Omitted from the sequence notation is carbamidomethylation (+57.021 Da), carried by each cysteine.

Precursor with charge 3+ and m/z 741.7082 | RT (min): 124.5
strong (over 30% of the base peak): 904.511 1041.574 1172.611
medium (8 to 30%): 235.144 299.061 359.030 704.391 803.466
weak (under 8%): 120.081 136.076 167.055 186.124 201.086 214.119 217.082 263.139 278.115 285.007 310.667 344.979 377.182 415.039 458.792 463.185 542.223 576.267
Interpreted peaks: 704.391 = y6, 803.466 = y7 +V, 904.511 = y8 +T, 1041.574 = y9 +H, 1172.611 = y10 +M, 263.139 = b2 +VY, 377.182 = b3 +N, 186.124 = y3-H2O++, 235.144 = a2, 201.086 = internal AE, 214.119 = internal NV, 217.082 = internal ES, 278.115 = internal YN, 463.185 = internal AEFD, 120.081 = immonium F, 136.076 = immonium Y
Leading candidate: VYNVAEFDLMHTVVESLTR
Assignment confidence: high, 90%
Formula: C99H155N25O31S
Calculated monoisotopic mass: 2222.1042 Da
Bonds covered: 7 of 18
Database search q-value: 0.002
Protein match: Collagen alpha-1(XIV) chain (COL14A1, Q05707)
Protein positions: 314-332
Taxon: Homo sapiens
Termini: one end was not made by the enzyme

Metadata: This one is from Homo sapiens. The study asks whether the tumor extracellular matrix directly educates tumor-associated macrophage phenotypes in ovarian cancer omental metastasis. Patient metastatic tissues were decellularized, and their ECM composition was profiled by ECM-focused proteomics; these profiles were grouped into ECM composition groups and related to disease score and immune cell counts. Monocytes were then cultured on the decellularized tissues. Experimental condition: clinical group: ovarian cancer metastasis; extract: ECM enrichment, urea solubilization, trypsin digest. Digest: trypsin. For these measurements the instrument was Q Exactive.